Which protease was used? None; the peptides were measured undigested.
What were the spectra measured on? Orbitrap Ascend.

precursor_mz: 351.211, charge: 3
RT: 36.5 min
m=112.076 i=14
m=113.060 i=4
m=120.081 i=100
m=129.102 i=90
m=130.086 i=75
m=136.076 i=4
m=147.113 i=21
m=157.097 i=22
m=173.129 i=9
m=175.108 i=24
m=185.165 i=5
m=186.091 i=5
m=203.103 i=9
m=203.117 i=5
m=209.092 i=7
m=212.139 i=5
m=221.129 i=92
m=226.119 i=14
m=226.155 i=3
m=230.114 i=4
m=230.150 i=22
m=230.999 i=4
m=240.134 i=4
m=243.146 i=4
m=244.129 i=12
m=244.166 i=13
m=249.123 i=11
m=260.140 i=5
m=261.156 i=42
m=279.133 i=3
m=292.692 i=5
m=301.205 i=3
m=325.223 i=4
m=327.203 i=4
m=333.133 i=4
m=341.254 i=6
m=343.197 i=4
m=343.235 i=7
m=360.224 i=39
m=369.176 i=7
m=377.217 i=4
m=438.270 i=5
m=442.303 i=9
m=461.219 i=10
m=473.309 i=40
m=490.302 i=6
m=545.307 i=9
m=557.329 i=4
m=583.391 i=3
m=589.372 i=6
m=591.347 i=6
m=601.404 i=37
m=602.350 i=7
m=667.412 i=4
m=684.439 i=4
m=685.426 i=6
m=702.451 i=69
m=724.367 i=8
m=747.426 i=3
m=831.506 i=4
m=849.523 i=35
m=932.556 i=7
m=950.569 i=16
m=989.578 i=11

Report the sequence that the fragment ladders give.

Neutral mass 1050.611 Da (precursor m/z 351.211, 3+).

The y ions, taken from the C-terminus, build up from water plus a proton (19.018):
y1 147.113: +128.095 = K
y2 261.156: +114.043 = N
y3 360.224: +99.068 = V
y4 473.309: +113.085 = L/I
y5 601.404: +128.095 = K
y6 702.451: +101.047 = T
y7 849.523: +147.072 = F
y8 950.569: +101.046 = T
Beyond the last y ion, up to the whole peptide (MH+): 101.05 = T

The match is the peptide TTFTKIVNK. Its calculated mass is 1050.607 Da. These steps cannot tell L from I.

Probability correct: 0.99
Peak annotations:
immonium F: 120.081
y1-H2O: 129.102
y1-NH3: 130.086
y1: 147.113
a2: 175.108
b2: 203.103
internal TK-H2O: 212.139
internal TF-CO: 221.129
internal TK: 230.150
y2-H2O: 243.146
y2-NH3: 244.129
internal TF: 249.123
y2: 261.156
y5-NH3^2+: 292.692
y5^2+: 301.205
internal TKI-H2O: 325.223
internal IVN: 327.203
internal KIV: 341.254
y3-NH3: 343.197
internal TKI: 343.235
y3: 360.224
internal FTK: 377.217
internal TKIV: 442.303
y4: 473.309
internal FTKI: 490.302
y5: 601.404
y6-H2O: 684.439
y6-NH3: 685.426
y6: 702.451
y7-H2O: 831.506
y7: 849.523
y8-H2O: 932.556
y8: 950.569